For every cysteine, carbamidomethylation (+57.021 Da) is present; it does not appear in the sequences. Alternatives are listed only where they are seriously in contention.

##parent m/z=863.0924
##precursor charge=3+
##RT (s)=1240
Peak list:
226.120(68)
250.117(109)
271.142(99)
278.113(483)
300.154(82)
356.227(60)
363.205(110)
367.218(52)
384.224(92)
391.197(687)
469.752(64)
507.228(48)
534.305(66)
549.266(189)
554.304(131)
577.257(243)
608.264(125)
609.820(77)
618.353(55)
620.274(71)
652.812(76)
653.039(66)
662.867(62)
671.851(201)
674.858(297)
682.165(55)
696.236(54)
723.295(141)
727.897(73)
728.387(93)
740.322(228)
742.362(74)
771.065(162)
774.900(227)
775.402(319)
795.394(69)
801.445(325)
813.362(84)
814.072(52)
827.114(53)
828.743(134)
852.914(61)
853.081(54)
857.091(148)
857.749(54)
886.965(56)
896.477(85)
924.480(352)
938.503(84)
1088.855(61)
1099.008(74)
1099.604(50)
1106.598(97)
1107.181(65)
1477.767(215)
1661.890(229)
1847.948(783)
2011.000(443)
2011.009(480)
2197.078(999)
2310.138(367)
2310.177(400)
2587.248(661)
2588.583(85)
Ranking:
#1 NYLGEYGELAELEPAHPSESLLR [99%]
PTMs: none; Molecular formula: C115H175N29O39; Explained intensity: 69%; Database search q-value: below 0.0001; Source protein: Glucosidase 2 subunit beta (GTB1, Q04924); Protein's organism: Saccharomyces cerevisiae
Fragment assignments: {"y7+": 801.445, "y8+": 938.503, "y8++": 469.752, "y10+": 1106.598, "y12++": 674.858, "y13+": 1477.767, "y14++": 774.900, "y15+": 1661.890, "y17+": 1847.948, "y17++": 924.480, "y18+": 2011.009, "y20+": 2197.078, "y21+": 2310.177, "b2+": 278.113, "b3+": 391.197, "b5+": 577.257, "b6+": 740.322, "y11-NH3++": 609.820, "y16-H2O++": 886.965, "b6-NH3+": 723.295, "a2+": 250.117, "a3+": 363.205, "a5+": 549.266, "precursor-H2O+++": 857.091, "precursor+": 2587.248, "internal LGE": 300.154, "y14++ 13C": 775.402}

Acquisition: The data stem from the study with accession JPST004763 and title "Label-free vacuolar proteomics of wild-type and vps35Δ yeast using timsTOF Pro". Species sampled: Saccharomyces cerevisiae. Enzyme used for proteolysis: trypsin. Run on timsTOF Pro.